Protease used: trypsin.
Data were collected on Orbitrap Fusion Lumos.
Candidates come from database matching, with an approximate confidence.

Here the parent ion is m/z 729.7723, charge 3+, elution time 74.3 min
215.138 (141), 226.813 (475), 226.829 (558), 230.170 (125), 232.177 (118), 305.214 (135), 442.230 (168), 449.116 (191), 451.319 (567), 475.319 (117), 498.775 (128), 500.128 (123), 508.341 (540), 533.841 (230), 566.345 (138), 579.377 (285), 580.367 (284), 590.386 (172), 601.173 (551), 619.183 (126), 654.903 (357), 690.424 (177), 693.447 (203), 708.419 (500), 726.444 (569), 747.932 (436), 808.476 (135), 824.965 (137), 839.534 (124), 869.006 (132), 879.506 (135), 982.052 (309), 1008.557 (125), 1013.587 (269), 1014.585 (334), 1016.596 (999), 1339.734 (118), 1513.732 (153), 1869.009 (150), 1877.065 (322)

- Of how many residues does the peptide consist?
  Its length is 11 residues.

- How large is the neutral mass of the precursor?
  Mass (neutral) 2186.295 Da, computed as (m/z − 1.00728) × 3.

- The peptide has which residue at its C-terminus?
  Residue: lysine (K).

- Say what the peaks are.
  m/z 451.319: y1
m/z 580.367: y2
m/z 693.447: y3
m/z 808.476: y4
m/z 879.506: y5
m/z 1008.557: y6
m/z 533.841: b4++
m/z 590.386: b5++
m/z 654.903: b6++
m/z 690.424: b7++
m/z 747.932: b8++
m/z 869.006: b10++
m/z 305.214: whole tag

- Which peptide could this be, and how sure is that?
  [TMTpro]-K[TMTpro]ISEIEADLEK[TMTpro] [confident, 99%]

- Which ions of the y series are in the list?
  y1, y2, y3, y4, y5 and y6.

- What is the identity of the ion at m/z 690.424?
  The annotation at m/z 690.424 is b7++, which stands for the first 7 residues (KISEIEA), charge 2+.

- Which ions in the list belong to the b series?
  b4, b5, b6, b7, b8 and b10.